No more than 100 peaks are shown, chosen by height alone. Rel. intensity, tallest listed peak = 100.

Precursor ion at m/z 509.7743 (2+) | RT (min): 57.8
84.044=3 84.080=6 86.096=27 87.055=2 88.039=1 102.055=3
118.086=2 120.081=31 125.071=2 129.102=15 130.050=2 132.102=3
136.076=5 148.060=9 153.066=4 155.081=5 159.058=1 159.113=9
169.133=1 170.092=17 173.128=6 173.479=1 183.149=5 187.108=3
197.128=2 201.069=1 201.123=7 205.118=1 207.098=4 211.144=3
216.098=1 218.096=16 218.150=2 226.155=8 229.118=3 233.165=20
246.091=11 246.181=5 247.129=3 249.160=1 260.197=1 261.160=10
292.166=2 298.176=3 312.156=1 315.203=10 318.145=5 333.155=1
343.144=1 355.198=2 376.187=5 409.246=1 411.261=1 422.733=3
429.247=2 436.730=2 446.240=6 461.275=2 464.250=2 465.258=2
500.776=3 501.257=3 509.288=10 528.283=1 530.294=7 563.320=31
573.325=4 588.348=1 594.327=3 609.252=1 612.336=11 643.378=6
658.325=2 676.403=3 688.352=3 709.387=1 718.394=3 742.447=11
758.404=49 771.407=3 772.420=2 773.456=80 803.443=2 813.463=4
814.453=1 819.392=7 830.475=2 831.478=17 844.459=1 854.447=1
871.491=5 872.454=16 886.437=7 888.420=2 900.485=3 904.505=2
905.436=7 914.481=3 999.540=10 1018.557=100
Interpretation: NMPLPGYKV - 0.99
PTMs: none | Bonds covered: 7 of 8 | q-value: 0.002
Identified fragments:
773.46	y7
563.32	y5
86.10	imm L/I
218.10	a2
246.09	b2
84.08	imm K-NH3
446.24	int PGYK
136.08	imm Y
318.15	int PGY
246.18	y2
501.26	p-NH3++
676.40	y6
904.51	y8
87.06	a1
118.09	y1
528.28	int PLPGY
409.25	y3
343.14	b3
Probable second peptide in the scan: FLDITNPKA [z=2] - y2 218.15, b2 261.16, y3 315.20, b3 376.19, y4 429.25, y5 530.29, y6 643.38, y7 758.40, y8 871.49

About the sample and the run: Source organism: Homo sapiens. The sample: run type: fraction series; strain: SK-N-MC expressing HLA-A*02:01; material: cells; health: Ewing sarcoma; treatment: untreated; extract: HLA class I peptides (bb7.2 immunoprecipitation); fraction: 10. The peptides went into the measurement without being digested by a protease. Spectra were acquired on Orbitrap Fusion.